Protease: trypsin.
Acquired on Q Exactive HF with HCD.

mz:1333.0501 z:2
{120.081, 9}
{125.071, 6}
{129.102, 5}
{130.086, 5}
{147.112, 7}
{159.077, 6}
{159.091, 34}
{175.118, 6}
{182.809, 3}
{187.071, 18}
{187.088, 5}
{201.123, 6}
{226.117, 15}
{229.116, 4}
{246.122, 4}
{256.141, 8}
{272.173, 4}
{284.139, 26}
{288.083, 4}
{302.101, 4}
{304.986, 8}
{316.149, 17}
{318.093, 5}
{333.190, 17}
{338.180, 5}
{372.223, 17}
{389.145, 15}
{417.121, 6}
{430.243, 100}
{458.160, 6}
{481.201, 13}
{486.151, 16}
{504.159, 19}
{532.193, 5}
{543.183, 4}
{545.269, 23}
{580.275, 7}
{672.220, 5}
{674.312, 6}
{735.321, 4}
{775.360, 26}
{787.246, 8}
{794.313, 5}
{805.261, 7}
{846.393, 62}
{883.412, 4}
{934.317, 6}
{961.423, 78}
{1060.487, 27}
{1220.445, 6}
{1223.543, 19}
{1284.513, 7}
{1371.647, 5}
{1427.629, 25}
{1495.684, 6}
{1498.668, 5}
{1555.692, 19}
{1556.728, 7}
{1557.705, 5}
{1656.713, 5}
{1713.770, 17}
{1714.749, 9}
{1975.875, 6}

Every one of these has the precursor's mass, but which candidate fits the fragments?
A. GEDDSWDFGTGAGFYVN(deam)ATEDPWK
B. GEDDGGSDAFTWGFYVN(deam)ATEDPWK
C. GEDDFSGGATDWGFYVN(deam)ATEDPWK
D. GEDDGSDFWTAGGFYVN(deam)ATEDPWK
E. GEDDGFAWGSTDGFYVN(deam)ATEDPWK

The answer is A. Matched ions (b and y): 20 for A, 15 for B, 14 for C, 15 for D and 14 for E.

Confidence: 0.99
Assigned peaks: 430.243 is y3 | 961.423 is y8 | 846.393 is y7 | 159.091 is W immonium | 1060.487 is y9 | 775.360 is y6 | 284.139 is int(PW) | 1427.629 is y12 | 545.269 is y4 | 1223.543 is y10 | 504.159 is b5 | 1555.692 is y14 | 187.071 is b2 | 1713.770 is y16 | 333.190 is y2 | 486.151 is b5-H2O | 389.145 is int(DSW) | 120.081 is F immonium | 256.141 is int(PW-CO) | 787.246 is b7-H2O | 805.261 is b7 | 147.112 is y1 | 1975.875 is y18 | 1220.445 is b12-H2O | 417.121 is b4 | 159.077 is a2 | 934.317 is b8-H2O | 674.312 is y5 | 1498.668 is y13 | 129.102 is y1-H2O | 130.086 is y1-NH3 | 672.220 is b6-H2O | 318.093 is int(DDS) | 302.101 is b3